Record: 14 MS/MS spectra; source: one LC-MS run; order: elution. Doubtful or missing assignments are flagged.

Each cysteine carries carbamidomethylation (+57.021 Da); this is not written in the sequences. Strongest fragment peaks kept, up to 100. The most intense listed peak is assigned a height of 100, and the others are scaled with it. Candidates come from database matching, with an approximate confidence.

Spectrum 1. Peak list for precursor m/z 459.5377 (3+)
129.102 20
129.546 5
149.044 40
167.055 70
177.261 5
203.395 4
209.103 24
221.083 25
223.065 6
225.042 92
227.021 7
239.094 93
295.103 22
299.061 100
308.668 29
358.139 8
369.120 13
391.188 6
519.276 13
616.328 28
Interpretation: AHT[+79.9663]FSHPPSSTK (weak, 45%); or AHTFS[+79.9663]HPPSSTK (weak, 45%)
Positional isomers that this scan does not fully resolve.
Peak identities for the first candidate:
| m/z | ion |
|---|---|
| 519.276 | y5 |
| 616.328 | y6 |
| 308.668 | y6++ |
| 209.103 | b2 |
| 129.102 | y1-H2O |

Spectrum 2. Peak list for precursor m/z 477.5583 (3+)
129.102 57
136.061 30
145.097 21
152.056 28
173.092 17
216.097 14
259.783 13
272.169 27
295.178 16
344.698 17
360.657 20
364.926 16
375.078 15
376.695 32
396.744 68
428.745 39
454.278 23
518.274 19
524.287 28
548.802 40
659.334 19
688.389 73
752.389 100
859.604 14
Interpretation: ATNS[+79.9663]PKPHM[+15.9949]VPR (strong, 90%)
Peak identities:
| m/z | ion |
|---|---|
| 272.169 | y2 |
| 518.274 | y4 |
| 752.389 | y6 |
| 376.695 | y6++ |
| 173.092 | b2 |
| 454.278 | y4-CH4SO |
| 688.389 | y6-CH4SO |
| 344.698 | y6-CH4SO++ |
| 145.097 | a2 |

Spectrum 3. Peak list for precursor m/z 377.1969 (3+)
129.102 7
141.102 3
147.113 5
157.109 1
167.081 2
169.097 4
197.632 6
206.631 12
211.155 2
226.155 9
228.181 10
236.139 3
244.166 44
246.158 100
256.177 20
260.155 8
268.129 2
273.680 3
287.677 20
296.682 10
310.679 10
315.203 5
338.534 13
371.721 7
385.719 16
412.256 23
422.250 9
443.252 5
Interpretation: RVPS[+79.9663]PTPAPK (strong, 85%); or RVPSPT[+79.9663]PAPK (very weak, 15%)
Positional isomers that this scan does not fully resolve.
Peak identities for the first candidate:
| m/z | ion |
|---|---|
| 147.113 | y1 |
| 244.166 | y2 |
| 315.203 | y3 |
| 412.256 | y4 |
| 206.631 | y4++ |
| 256.177 | b2 |
| 129.102 | y1-H2O |
| 226.155 | y2-H2O |
| 422.250 | b4-H3PO4 |
| 260.155 | b5-H3PO4++ |
| 310.679 | b6-H3PO4++ |
| 443.252 | b9-H3PO4++ |
| 228.181 | a2 |
| 141.102 | internal PA-CO |
| 169.097 | internal PA |

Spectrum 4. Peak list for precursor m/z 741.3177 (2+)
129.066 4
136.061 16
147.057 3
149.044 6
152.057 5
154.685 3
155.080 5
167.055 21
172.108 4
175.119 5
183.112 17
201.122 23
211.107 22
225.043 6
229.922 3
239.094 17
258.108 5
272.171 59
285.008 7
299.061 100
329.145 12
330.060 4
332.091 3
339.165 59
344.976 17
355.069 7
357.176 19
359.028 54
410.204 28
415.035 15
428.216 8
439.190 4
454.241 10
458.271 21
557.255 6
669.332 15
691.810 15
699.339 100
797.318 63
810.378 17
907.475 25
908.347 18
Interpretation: EVQAEQPSSSS[+79.9663]PR (moderate, 80%); or EVQAEQPSS[+79.9663]SSPR (very weak, 5%); or EVQAEQPSSS[+79.9663]SPR (very weak, 5%); or EVQAEQPS[+79.9663]SSSPR (very weak, 5%)
Positional isomers that this scan does not fully resolve.
Peak identities for the first candidate:
| m/z | ion |
|---|---|
| 175.119 | y1 |
| 272.171 | y2 |
| 797.318 | y7 |
| 357.176 | b3 |
| 428.216 | b4 |
| 557.255 | b5 |
| 699.339 | y7-H3PO4 |
| 908.347 | y8-NH3 |
| 211.107 | b2-H2O |
| 339.165 | b3-H2O |
| 410.204 | b4-H2O |
| 201.122 | a2 |
| 258.108 | internal EQ |
| 329.145 | internal QAE |

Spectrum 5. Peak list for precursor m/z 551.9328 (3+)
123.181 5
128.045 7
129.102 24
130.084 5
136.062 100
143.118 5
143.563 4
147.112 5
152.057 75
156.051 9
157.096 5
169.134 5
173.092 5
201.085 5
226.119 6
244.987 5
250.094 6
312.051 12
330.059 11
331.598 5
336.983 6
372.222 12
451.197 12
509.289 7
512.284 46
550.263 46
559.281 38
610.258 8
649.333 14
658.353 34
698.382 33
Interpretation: KNGSTAVAESVAS[+79.9663]PQK (strong, 90%)
Peak identities:
| m/z | ion |
|---|---|
| 147.112 | y1 |
| 372.222 | y3 |
| 610.258 | y5 |
| 559.281 | b6 |
| 658.353 | b7 |
| 129.102 | y1-H2O |
| 130.084 | y1-NH3 |
| 512.284 | y5-H3PO4 |
| 698.382 | y7-H3PO4 |
| 226.119 | b2-NH3 |

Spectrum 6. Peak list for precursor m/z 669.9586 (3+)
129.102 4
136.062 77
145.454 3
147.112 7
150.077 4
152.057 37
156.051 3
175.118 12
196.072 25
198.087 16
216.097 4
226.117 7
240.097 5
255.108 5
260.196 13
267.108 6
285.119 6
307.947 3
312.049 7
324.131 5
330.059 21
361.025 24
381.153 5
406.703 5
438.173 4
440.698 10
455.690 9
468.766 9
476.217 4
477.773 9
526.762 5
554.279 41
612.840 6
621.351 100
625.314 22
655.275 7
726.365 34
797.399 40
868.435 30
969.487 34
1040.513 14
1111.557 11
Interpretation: GSS[+79.9663]AGGGGSGAAAATAATAGGQHR (weak, 40%); or GS[+79.9663]SAGGGGSGAAAATAATAGGQHR (very weak, 25%); or GSSAGGGGS[+79.9663]GAAAATAATAGGQHR (very weak, 25%)
Positional isomers that this scan does not fully resolve.
Peak identities for the first candidate:
| m/z | ion |
|---|---|
| 175.118 | y1 |
| 554.279 | y5 |
| 625.314 | y6 |
| 726.365 | y7 |
| 797.399 | y8 |
| 868.435 | y9 |
| 969.487 | y10 |
| 1040.513 | y11 |
| 1111.557 | y12 |
| 285.119 | b4-H3PO4 |
| 198.087 | internal SGA-H2O |
| 216.097 | internal SGA |

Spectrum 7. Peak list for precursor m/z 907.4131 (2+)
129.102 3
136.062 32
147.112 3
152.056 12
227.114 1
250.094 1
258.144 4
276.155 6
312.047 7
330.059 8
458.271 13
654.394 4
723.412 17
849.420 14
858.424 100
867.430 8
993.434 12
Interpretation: SRLTPVS[+79.9663]PESSSTEEK (strong, 90%)
Peak identities:
| m/z | ion |
|---|---|
| 147.112 | y1 |
| 276.155 | y2 |
| 993.434 | y9 |
| 458.271 | b4 |
| 654.394 | b6 |
| 129.102 | y1-H2O |
| 258.144 | y2-H2O |
| 227.114 | b2-NH3 |
| 723.412 | b7-H3PO4 |
| 858.424 | prec-H3PO4++ |

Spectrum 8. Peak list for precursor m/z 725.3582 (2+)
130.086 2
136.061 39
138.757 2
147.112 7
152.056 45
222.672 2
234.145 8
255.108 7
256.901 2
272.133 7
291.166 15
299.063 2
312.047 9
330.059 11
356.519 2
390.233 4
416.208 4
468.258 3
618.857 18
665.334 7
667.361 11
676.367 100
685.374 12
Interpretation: DRPVS[+79.9663]QPSLVGSK (strong, 85%); or DRPVSQPS[+79.9663]LVGSK (very weak, 15%)
Positional isomers that this scan does not fully resolve.
Peak identities for the first candidate:
| m/z | ion |
|---|---|
| 147.112 | y1 |
| 234.145 | y2 |
| 291.166 | y3 |
| 390.233 | y4 |
| 272.133 | b2 |
| 468.258 | b4 |
| 130.086 | y1-NH3 |
| 618.857 | y12-H3PO4++ |
| 255.108 | b2-NH3 |
| 665.334 | b6-H3PO4 |
| 676.367 | prec-H3PO4++ |

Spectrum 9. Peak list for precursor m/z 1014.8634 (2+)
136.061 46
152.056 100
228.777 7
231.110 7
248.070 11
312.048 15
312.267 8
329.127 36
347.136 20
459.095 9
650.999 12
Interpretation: CSVCPDYDLCS[+79.9663]VCEGK (very weak, 35%); or CSVCPDY[+79.9663]DLCSVCEGK (very weak, 25%)
Positional isomers that this scan does not fully resolve.
Peak identities for the first candidate:
| m/z | ion |
|---|---|
| 248.070 | b2 |
| 347.136 | b3 |
| 329.127 | b3-H2O |

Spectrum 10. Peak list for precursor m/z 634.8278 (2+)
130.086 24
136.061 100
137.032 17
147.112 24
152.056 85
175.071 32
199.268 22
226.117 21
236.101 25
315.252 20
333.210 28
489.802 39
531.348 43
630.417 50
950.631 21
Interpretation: SSSS[+79.9663]PLVVVSVK (moderate, 70%); or SSS[+79.9663]SPLVVVSVK (very weak, 20%)
Positional isomers that this scan does not fully resolve.
Peak identities for the first candidate:
| m/z | ion |
|---|---|
| 147.112 | y1 |
| 333.210 | y3 |
| 531.348 | y5 |
| 630.417 | y6 |
| 175.071 | b2 |
| 130.086 | y1-NH3 |

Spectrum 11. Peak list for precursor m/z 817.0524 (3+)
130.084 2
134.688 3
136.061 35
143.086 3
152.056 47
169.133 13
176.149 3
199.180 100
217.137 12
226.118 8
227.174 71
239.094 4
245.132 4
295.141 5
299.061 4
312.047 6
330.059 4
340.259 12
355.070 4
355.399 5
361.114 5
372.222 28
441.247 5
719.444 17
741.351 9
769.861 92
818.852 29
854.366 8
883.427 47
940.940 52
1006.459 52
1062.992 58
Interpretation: LIIMDNLGPEQERDTGQS[+79.9663]PQK (strong, 85%)
Peak identities:
| m/z | ion |
|---|---|
| 372.222 | y3 |
| 818.852 | y14++ |
| 227.174 | b2 |
| 340.259 | b3 |
| 130.084 | y1-NH3 |
| 441.247 | y4-H3PO4 |
| 741.351 | y13-H3PO4++ |
| 769.861 | y14-H3PO4++ |
| 940.940 | y17-H3PO4++ |
| 1006.459 | y18-H3PO4++ |
| 1062.992 | y19-H3PO4++ |
| 883.427 | b16-NH3++ |
| 199.180 | a2 |
| 217.137 | internal IM-CO |
| 226.118 | internal PQ |
| 245.132 | internal IM |

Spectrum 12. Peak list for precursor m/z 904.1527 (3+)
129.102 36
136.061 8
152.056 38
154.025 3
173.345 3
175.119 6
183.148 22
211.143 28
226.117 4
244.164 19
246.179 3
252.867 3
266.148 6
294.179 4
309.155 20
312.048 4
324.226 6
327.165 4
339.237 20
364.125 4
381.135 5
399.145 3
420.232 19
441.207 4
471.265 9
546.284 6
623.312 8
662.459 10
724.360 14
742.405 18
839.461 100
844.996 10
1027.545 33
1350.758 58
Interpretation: IST[+79.9663]PQTNTVPIKPLISTPPVSSQPK (weak, 60%); or IS[+79.9663]TPQTNTVPIKPLISTPPVSSQPK (very weak, 25%)
Positional isomers that this scan does not fully resolve.
Peak identities for the first candidate:
| m/z | ion |
|---|---|
| 244.164 | y2 |
| 546.284 | y5 |
| 742.405 | y7 |
| 839.461 | y8 |
| 420.232 | y8++ |
| 1027.545 | y10 |
| 1350.758 | y13 |
| 844.996 | y16++ |
| 129.102 | y1-H2O |
| 364.125 | b3-H2O |
| 724.360 | b7-H3PO4 |
| 183.148 | internal PI-CO |
| 211.143 | internal PI |
| 226.117 | internal PQ |
| 294.179 | internal PPV |
| 309.155 | internal PQT-H2O |
| 324.226 | internal PLI |
| 327.165 | internal PQT |
| 339.237 | internal PIK |
| 441.207 | internal PQTN |
| 662.459 | internal PIKPLI |

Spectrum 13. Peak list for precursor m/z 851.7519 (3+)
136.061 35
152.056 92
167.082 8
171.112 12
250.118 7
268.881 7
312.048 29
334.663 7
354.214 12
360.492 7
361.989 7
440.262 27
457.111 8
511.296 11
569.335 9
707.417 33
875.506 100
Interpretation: S[+79.9663]KSFDYGSLSLTGPSAPAPVAPPAR (very weak, 10%); or SKSFDY[+79.9663]GSLSLTGPSAPAPVAPPAR (very weak, 10%); or SKSFDYGSLS[+79.9663]LTGPSAPAPVAPPAR (very weak, 10%); or SKS[+79.9663]FDYGSLSLTGPSAPAPVAPPAR (very weak, 10%)
Positional isomers that this scan does not fully resolve.
Peak identities for the first candidate:
| m/z | ion |
|---|---|
| 440.262 | y4 |
| 511.296 | y5 |
| 707.417 | y7 |
| 354.214 | y7++ |
| 875.506 | y9 |
| 171.112 | internal VA |

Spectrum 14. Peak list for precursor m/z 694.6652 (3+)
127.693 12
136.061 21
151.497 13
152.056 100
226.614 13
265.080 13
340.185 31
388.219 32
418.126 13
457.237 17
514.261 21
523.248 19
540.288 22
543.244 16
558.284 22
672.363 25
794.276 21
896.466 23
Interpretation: IPEISIQDMTAQVTS[+79.9663]PSGK (strong, 85%)
Peak identities:
| m/z | ion |
|---|---|
| 388.219 | y4 |
| 340.185 | b3 |
| 896.466 | b8 |
| 457.237 | y5-H3PO4 |
| 558.284 | y6-H3PO4 |

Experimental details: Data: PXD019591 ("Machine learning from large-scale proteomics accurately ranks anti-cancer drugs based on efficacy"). The sample is from Homo sapiens. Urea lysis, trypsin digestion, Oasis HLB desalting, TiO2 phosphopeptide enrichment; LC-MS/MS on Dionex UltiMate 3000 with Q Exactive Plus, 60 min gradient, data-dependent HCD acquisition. Sample conditions: material: cancer cell line. The proteins had been digested by trypsin. Instrument of acquisition: Q Exactive Plus.